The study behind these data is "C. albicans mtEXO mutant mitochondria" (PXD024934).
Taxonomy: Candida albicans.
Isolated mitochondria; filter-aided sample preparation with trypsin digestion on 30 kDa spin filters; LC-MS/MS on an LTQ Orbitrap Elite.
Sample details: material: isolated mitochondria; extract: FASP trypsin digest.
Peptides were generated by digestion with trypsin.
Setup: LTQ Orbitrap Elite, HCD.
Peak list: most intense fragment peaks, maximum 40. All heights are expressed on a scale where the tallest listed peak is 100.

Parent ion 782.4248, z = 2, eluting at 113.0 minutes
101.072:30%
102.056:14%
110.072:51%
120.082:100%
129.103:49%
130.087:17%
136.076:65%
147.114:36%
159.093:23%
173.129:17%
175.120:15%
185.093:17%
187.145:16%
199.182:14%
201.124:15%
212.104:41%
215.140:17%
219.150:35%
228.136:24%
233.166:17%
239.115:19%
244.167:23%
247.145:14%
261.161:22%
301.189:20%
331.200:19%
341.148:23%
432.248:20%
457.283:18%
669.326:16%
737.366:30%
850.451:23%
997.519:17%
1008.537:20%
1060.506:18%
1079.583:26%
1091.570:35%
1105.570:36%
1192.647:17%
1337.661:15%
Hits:
* GVNTLADAVSVTLGPK plus a sodium ion in place of a proton (+21.982 Da), site not determined	toss-up, 40%
Precursor neutral mass: 1562.835 Da
Peaks accounted for: 129.103 a2, 130.087 y1-NH3, 147.114 y1, 244.167 y2, 301.189 y3, 1008.537 y10, 1079.583 y11